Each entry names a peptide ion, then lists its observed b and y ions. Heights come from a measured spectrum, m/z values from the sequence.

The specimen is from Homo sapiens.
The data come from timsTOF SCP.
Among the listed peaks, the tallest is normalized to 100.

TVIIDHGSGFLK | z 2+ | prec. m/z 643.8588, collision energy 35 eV
260.197 47 y2+
314.207 46 b3+
407.265 63 y3+
427.292 36 b4+
464.287 56 y4+
542.318 50 b5+
551.319 46 y5+
608.340 40 y6+
679.377 42 b6+
745.399 100 y7+
823.431 17 b8+
860.426 59 y8+
880.452 19 b9+
973.510 90 y9+
1027.521 36 b10+
1086.594 14 y10+
1140.605 12 b11+

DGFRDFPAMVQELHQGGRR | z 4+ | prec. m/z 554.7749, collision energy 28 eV
418.190 85 b7++
445.263 100 y4+
476.225 58 b4+
476.757 58 y8++
540.786 44 y9++
573.322 33 y5+
590.321 85 y10++
591.252 60 b5+
655.841 83 y11++
691.359 58 y12++
738.321 37 b6+
739.886 49 y13++
906.410 24 b8+
1037.451 28 b9+

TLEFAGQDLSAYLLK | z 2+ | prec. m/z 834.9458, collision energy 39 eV
215.139 31 b2+
260.197 24 y2+
344.182 100 b3+
373.281 47 y3+
491.250 48 b4+
536.344 23 y4+
562.287 54 b5+
607.381 44 y5+
619.309 54 b6+
694.413 45 y6+
747.367 44 b7+
807.497 36 y7+
862.394 24 b8+
922.524 51 y8+
975.478 29 b9+
1062.510 40 b10+
1107.604 32 y10+
1178.642 51 y11+
1454.753 58 y13+

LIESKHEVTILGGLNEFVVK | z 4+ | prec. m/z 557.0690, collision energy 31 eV
227.175 55 b2+
345.250 68 y3+
419.227 92 b7++
453.258 79 y8++
492.318 53 y4+
519.285 78 b9++
538.311 56 y10++
575.827 86 b10++
621.361 71 y5+
632.369 71 b11++
689.390 64 b13++
735.404 46 y6+
745.932 50 b14++
837.446 16 b7+
848.488 34 y7+
867.475 100 b16++
936.515 44 b8+
962.531 65 y9+
1037.563 46 b9+